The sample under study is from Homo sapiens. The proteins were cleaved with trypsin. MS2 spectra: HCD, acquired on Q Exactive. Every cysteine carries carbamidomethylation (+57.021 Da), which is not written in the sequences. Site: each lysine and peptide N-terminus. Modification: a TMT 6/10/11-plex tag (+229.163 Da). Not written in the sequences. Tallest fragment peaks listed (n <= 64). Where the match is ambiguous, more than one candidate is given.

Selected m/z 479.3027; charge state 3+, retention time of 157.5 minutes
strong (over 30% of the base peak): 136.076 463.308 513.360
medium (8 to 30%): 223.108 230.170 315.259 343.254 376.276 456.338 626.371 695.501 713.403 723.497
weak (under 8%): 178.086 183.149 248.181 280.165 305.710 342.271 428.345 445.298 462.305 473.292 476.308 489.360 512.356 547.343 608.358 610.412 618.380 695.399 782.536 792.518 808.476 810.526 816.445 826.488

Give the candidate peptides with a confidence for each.
ILGPLSYSK
Probability correct: 99%

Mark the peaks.
136.076 (imm(Y)); 230.170 (tag ion); 315.259 (a(1)); 343.254 (b(1)); 376.276 (y(1)); 428.345 (a(2)); 445.298 (y(2)-H2O); 456.338 (b(2)); 463.308 (y(2)); 513.360 (b(3)); 608.358 (y(3)-H2O); 610.412 (b(4)); 626.371 (y(3)); 695.399 (y(4)-H2O); 695.501 (a(5)); 713.403 (y(4)); 723.497 (b(5)); 782.536 (a(6)); 792.518 (b(6)-H2O); 808.476 (y(5)-H2O); 810.526 (b(6)); 826.488 (y(5))

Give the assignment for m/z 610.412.
The ion observed at m/z 610.412 is b(4). It represents the first 4 residues (ILGP), charge 1+.

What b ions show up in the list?
b1, b2, b3, b4, b5 and b6.

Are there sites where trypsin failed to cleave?
None were missed.

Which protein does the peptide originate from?
Lumican (LUM, P51884), residues 297 to 305.